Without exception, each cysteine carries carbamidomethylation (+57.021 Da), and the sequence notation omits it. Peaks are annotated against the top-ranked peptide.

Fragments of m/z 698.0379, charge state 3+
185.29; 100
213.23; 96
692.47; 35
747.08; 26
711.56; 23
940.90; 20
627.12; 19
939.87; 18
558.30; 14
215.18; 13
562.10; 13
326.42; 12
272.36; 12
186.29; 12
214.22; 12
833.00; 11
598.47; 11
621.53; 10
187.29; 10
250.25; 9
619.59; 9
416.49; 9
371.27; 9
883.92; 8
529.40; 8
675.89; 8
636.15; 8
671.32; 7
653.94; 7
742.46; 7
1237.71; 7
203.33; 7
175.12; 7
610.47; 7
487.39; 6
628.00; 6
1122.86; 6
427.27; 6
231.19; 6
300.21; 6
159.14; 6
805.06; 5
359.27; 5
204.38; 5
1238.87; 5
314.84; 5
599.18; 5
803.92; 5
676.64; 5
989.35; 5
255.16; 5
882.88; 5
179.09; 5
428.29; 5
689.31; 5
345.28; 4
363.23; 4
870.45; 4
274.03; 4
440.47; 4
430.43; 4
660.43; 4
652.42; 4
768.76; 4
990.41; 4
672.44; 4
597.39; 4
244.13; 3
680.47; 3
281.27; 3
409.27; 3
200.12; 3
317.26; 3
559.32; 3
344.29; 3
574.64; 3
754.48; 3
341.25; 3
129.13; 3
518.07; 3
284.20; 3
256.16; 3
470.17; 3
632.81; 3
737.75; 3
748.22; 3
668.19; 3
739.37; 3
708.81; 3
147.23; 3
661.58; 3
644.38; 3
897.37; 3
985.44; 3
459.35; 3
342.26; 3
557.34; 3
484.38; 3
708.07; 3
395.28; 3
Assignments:
175.12 → y_1
185.29 → a_2
213.23 → b_2
326.42 → b_3
359.27 → y_3
371.27 → b_8 2+
427.27 → b_4
484.38 → b_5
487.39 → y_4
558.30 → y_5
559.32 → y_5 iso1
562.10 → y_10 2+
619.59 → y_11 2+
627.12 → y_18 3+
652.42 → b_7-H2O
671.32 → y_6
672.44 → y_6 iso1
711.56 → y_13 2+
742.46 → y_7
747.08 → y_14 2+
833.00 → y_16 2+
870.45 → y_8
883.92 → y_17 2+
939.87 → y_18 2+
1237.71 → y_11
1238.87 → y_11 iso1
Potential peptides:
1) IVITGDAALDHDQALAQAIR as its M+1 isotope 80%
Neutral mass: 2091.092 Da (M+1 peak)

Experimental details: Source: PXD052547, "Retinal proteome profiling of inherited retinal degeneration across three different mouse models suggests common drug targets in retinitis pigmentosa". Species sampled: Mus musculus. Recorded for this sample: material: retina; genotype: RhoP23H/WT heterozygous; health: retinitis pigmentosa model (autosomal dominant). Protease: trypsin. The mass spectrometer used was Orbitrap Fusion Lumos, with HCD as the fragmentation method. Fragment m/z values are accurate only to about 0.5.